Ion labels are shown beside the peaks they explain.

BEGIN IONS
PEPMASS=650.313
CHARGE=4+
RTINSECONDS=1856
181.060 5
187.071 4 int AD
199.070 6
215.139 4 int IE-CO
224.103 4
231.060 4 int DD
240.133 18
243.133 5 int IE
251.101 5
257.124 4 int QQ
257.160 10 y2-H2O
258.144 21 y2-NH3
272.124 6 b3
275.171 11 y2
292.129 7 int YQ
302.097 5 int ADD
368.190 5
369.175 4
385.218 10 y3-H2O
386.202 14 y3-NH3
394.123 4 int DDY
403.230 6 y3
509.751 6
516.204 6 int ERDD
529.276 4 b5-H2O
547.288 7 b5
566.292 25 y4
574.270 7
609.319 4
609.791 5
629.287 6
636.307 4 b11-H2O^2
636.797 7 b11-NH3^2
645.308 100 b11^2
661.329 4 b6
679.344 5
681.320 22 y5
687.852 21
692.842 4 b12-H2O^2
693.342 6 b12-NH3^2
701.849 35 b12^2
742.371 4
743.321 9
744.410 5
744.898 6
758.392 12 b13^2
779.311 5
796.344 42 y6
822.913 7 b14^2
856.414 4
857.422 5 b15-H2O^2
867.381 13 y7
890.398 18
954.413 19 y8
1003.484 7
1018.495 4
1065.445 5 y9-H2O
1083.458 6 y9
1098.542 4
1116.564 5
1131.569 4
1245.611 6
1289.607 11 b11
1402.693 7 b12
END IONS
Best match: AAEKFNIERDDILESADDYQQK
Reliability: 0.99
Theoretical neutral mass: 2597.2245 Da | Matched intensity: 72% | Bond coverage: 13 of 21 | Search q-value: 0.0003 | Source protein: Protein HBT1 (HBT1, Q07653) | Stretches of unproven order: A1-E3, K4-F5, I7-D11, Q21-K22

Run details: This one is from Saccharomyces cerevisiae. Sample conditions: material: purified Dot1p protein (gel band). Digestion of the proteins employed trypsin. The mass spectrometer used for acquisition was Q Exactive HF.